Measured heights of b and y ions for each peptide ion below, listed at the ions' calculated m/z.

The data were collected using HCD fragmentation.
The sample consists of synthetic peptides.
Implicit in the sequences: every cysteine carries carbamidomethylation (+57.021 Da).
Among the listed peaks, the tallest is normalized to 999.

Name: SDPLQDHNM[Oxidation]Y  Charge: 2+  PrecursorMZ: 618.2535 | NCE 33
• 517.224 : 999 "y8++"
• 823.304 : 500 "y6+"
• 936.388 : 410 "y7+"
• 695.245 : 280 "y5+"
• 1033.441 : 280 "y8+"
• 580.218 : 260 "y4+"
• 203.066 : 230 "b2+"
• 182.081 : 220 "y1+"
• 443.159 : 130 "y3+"
• 329.117 : 110 "y2+"
• 300.119 : 60 "b3+"
• 413.203 : 60 "b4+"
• 1054.426 : 40 "b9+"
• 907.390 : 30 "b8+"

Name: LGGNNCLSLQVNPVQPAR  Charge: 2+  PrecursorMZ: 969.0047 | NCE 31
• 343.209 : 999 "y3+"
• 667.389 : 979 "y6+"
• 1208.675 : 809 "y11+"
• 781.432 : 699 "y7+"
• 1008.559 : 609 "y9+"
• 880.500 : 519 "y8+"
• 1121.643 : 380 "y10+"
• 471.267 : 300 "y4+"
• 1321.759 : 270 "y12+"
• 175.119 : 200 "y1+"
• 456.220 : 160 "b5+"
• 1481.789 : 150 "y13+"
• 616.251 : 80 "b6+"
• 929.451 : 60 "b9+"
• 1595.832 : 60 "y14+"
• 729.335 : 50 "b7+"
• 342.177 : 40 "b4+"
• 816.367 : 40 "b8+"
• 1057.510 : 40 "b10+"
• 1156.578 : 40 "b11+"
• 1270.621 : 40 "b12+"
• 246.156 : 30 "y2+"
• 570.336 : 30 "y5+"
• 171.113 : 20 "b2+"
• 228.134 : 20 "b3+"
• 1594.801 : 20 "b15+"

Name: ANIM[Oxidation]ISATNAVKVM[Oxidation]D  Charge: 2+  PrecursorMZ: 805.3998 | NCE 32
• 186.087 : 999 "b2+"
• 508.244 : 964 "y4+"
• 299.171 : 929 "b3+"
• 446.207 : 876 "b4+"
• 1051.509 : 824 "y10+"
• 281.080 : 403 "y2+"
• 607.312 : 386 "y5+"
• 1164.593 : 298 "y11+"
• 893.440 : 280 "y8+"
• 964.477 : 263 "y9+"
• 792.392 : 245 "y7+"
• 559.291 : 210 "b5+"
• 380.149 : 158 "y3+"
• 1311.628 : 140 "y12+"
• 134.045 : 88 "y1+"

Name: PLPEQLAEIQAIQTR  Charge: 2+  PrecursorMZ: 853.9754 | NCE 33
• 1029.569 : 999 "y9+"
• 958.532 : 599 "y8+"
• 1142.653 : 509 "y10+"
• 716.405 : 500 "y6+"
• 829.489 : 480 "y7+"
• 1496.807 : 400 "y13+"
• 748.907 : 320 "y13++"
• 588.346 : 310 "y5+"
• 1270.711 : 300 "y11+"
• 211.144 : 280 "b2+"
• 404.225 : 260 "y3+"
• 517.309 : 160 "y4+"
• 749.419 : 150 "b7+"
• 1399.754 : 140 "y12+"
• 276.167 : 100 "y2+"
• 175.119 : 90 "y1+"
• 565.298 : 80 "b5+"
• 437.239 : 60 "b4+"
• 805.449 : 60 "y14++"
• 678.382 : 50 "b6+"
• 878.462 : 30 "b8+"
• 308.197 : 20 "b3+"
• 635.859 : 20 "y11++"
• 991.546 : 10 "b9+"
• 1609.891 : 10 "y14+"

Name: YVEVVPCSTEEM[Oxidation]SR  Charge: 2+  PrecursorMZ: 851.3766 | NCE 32
• 1112.435 : 999 "y9+"
• 392.182 : 814 "b3+"
• 263.139 : 579 "b2+"
• 491.250 : 469 "b4+"
• 556.721 : 173 "y9++"
• 1211.503 : 148 "y10+"
• 855.351 : 62 "y7+"
• 1015.382 : 49 "y8+"
• 1310.572 : 49 "y11+"
• 175.119 : 37 "y1+"
• 768.319 : 37 "y6+"
• 538.229 : 25 "y4+"
• 590.318 : 25 "b5+"
• 606.255 : 25 "y10++"

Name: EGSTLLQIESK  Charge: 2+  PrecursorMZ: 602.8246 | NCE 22
• 717.414 : 999 "y6+"
• 604.330 : 639 "y5+"
• 476.271 : 340 "y4+"
• 234.145 : 250 "y2+"
• 830.498 : 240 "y7+"
• 363.187 : 230 "y3+"
• 931.546 : 110 "y8+"
• 488.235 : 100 "b5+"
• 147.113 : 60 "y1+"
• 601.319 : 60 "b6+"
• 1018.578 : 60 "y9+"
• 274.103 : 50 "b3+"
• 466.277 : 50 "y8++"
• 509.793 : 50 "y9++"
• 187.071 : 40 "b2+"
• 971.504 : 40 "b9+"
• 375.151 : 30 "b4+"
• 729.378 : 30 "b7+"
• 842.462 : 30 "b8+"
• 415.753 : 20 "y7++"
• 1075.599 : 20 "y10+"

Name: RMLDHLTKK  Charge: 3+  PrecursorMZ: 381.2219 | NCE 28
• 516.260 : 999 "b4+"
• 327.163 : 450 "b5++"
• 653.319 : 430 "b5+"
• 147.113 : 330 "y1+"
• 489.340 : 250 "y4+"
• 376.255 : 190 "y3+"
• 313.703 : 160 "y5++"
• 434.229 : 140 "b7++"
• 498.276 : 140 "b8++"
• 275.208 : 120 "y2+"
• 383.705 : 110 "b6++"
• 766.403 : 100 "b6+"
• 288.149 : 70 "b2+"
• 401.233 : 70 "b3+"
• 867.451 : 70 "b7+"
• 201.120 : 50 "b3++"
• 245.173 : 30 "y4++"
• 493.279 : 30 "y8++"

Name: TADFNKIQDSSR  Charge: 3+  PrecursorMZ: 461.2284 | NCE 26
• 605.297 : 999 "y10++"
• 173.092 : 250 "b2+"
• 640.815 : 250 "y11++"
• 547.783 : 230 "y9++"
• 592.269 : 190 "y5+"
• 705.353 : 150 "y6+"
• 474.249 : 130 "y8++"
• 349.183 : 80 "y3+"
• 464.210 : 80 "y4+"
• 288.119 : 60 "b3+"
• 417.227 : 50 "y7++"
• 833.448 : 40 "y7+"
• 175.119 : 20 "y1+"
• 947.490 : 20 "y8+"
• 677.325 : 10 "b6+"

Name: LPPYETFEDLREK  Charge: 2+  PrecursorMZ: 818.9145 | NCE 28
• 762.372 : 999 "y12++"
• 1426.685 : 300 "y11+"
• 211.144 : 210 "b2+"
• 713.846 : 190 "y11++"
• 545.341 : 150 "y4+"
• 1037.526 : 60 "y8+"
• 1166.569 : 40 "y9+"
• 600.303 : 30 "b5+"
• 936.479 : 30 "y7+"
• 1329.632 : 30 "y10+"
• 308.197 : 20 "b3+"
• 471.260 : 20 "b4+"
• 660.367 : 20 "y5+"
• 789.410 : 20 "y6+"
• 1092.488 : 20 "b9+"
• 432.257 : 10 "y3+"
• 665.320 : 10 "y10++"

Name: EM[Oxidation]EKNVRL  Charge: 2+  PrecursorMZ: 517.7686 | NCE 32
• 501.314 : 999 "y4+"
• 758.452 : 849 "y6+"
• 452.221 : 799 "b7++"
• 629.409 : 589 "y5+"
• 453.247 : 350 "y7++"
• 387.271 : 260 "y3+"
• 288.203 : 210 "y2+"
• 277.085 : 170 "b2+"
• 315.208 : 160 "y5++"
• 379.730 : 100 "y6++"
• 132.102 : 40 "y1+"
• 747.334 : 20 "b6+"

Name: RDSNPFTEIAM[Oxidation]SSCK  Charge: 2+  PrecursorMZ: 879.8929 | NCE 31
• 947.422 : 999 "b8+"
• 307.143 : 909 "y2+"
• 1060.506 : 789 "b9+"
• 1131.543 : 749 "b10+"
• 473.210 : 659 "b4+"
• 481.208 : 649 "y4+"
• 699.280 : 549 "y6+"
• 394.175 : 509 "y3+"
• 818.379 : 390 "b7+"
• 717.331 : 350 "b6+"
• 147.113 : 310 "y1+"
• 1278.578 : 300 "b11+"
• 566.275 : 290 "b10++"
• 474.215 : 260 "b8++"
• 628.243 : 260 "y5+"
• 272.135 : 250 "b2+"
• 530.757 : 220 "b9++"
• 812.364 : 220 "y7+"
• 1042.454 : 180 "y9+"
• 1286.576 : 160 "y11+"
• 1452.642 : 160 "b13+"
• 941.407 : 80 "y8+"
• 1365.610 : 80 "b12+"
• 409.693 : 50 "b7++"
• 639.793 : 50 "b11++"
• 359.167 : 40 "b3+"

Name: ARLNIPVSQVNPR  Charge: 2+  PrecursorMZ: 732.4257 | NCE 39
• 896.495 : 999 "y8+"
• 272.172 : 270 "y2+"
• 568.357 : 270 "b5+"
• 979.568 : 170 "b9+"
• 175.119 : 160 "y1+"
• 1192.680 : 160 "b11+"
• 1236.706 : 160 "y11+"
• 333.208 : 140 "b6++"
• 228.146 : 130 "b2+"
• 455.272 : 130 "b4+"
• 700.374 : 130 "y6+"
• 1123.622 : 130 "y10+"
• 764.478 : 110 "b7+"
• 1009.579 : 110 "y9+"
• 851.510 : 80 "b8+"
• 799.442 : 70 "y7+"
• 448.751 : 60 "y8++"
• 1078.637 : 60 "b10+"
• 386.215 : 50 "y3+"
• 485.283 : 50 "y4+"
• 382.742 : 40 "b7++"
• 613.342 : 40 "y5+"
• 341.230 : 30 "b3+"
• 696.907 : 30 "y12++"
• 426.259 : 20 "b8++"
• 1289.732 : 20 "b12+"
• 490.288 : 10 "b9++"

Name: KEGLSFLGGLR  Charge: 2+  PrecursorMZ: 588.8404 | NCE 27
• 919.536 : 999 "y9+"
• 1048.579 : 889 "y10+"
• 749.430 : 659 "y7+"
• 402.246 : 210 "y4+"
• 662.398 : 210 "y6+"
• 258.145 : 170 "b2+"
• 428.250 : 130 "b4+"
• 862.515 : 110 "y8+"
• 175.119 : 100 "y1+"
• 775.435 : 80 "b7+"
• 315.166 : 40 "b3+"
• 345.224 : 40 "y3+"
• 1002.562 : 40 "b10+"
• 889.478 : 20 "b9+"
• 524.793 : 10 "y10++"
• 832.456 : 10 "b8+"